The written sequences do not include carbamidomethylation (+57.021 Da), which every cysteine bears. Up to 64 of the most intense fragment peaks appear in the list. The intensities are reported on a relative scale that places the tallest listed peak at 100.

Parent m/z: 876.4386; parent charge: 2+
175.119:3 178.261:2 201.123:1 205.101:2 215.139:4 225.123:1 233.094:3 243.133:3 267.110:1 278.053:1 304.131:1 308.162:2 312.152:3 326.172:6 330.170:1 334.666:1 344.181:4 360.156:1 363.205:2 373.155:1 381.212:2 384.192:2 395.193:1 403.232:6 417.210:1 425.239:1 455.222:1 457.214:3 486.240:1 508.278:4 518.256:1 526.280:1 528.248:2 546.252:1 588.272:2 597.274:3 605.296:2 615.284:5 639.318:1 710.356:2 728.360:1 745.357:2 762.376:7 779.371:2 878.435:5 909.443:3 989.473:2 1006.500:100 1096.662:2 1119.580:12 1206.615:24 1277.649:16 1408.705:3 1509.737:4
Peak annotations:
175.119,y1
403.232,y3
518.256,y4
762.376,y6
909.443,y7
455.222,y7++
1006.500,y8
1119.580,y9
1206.615,y10
1277.649,y11
1509.737,y13
243.133,b2
344.181,b3
745.357,y6-NH3
989.473,y8-NH3
225.123,b2-H2O
326.172,b3-H2O
457.214,b4-H2O
528.248,b5-H2O
615.284,b6-H2O
728.360,b7-H2O
215.139,a2
201.123,int SL
205.101,int TM-CO
233.094,int TM
304.131,int TMA
360.156,int PFD
Best hit: ELTMASLPFPFDVER (confident)
Modified residues: none
Elemental formula: C80H122N18O24S
Precursor error: +1.5 ppm
Share of listed intensity explained: 81%
Backbone bonds with an ion: 11 of 14
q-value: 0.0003
From protein: 5'-3' exoribonuclease 2 (Xrn2, Q9DBR1)
Location: 316-330
Order not fixed by the main ion series: E1-L2, P10-F11, V13-E14

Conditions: Source organism: Mus musculus. Conditions of this sample: strain: EGFP-SSC cell line; material: spermatogonial stem cell lysate; treatment: H3S10ph peptide bait; time: 48 h differentiation co-culture; extract: biotin-streptavidin peptide pull-down, on-bead digest. enzyme=trypsin. The data come from Orbitrap Fusion Lumos. Note that fragments of known charge are reported as if singly charged.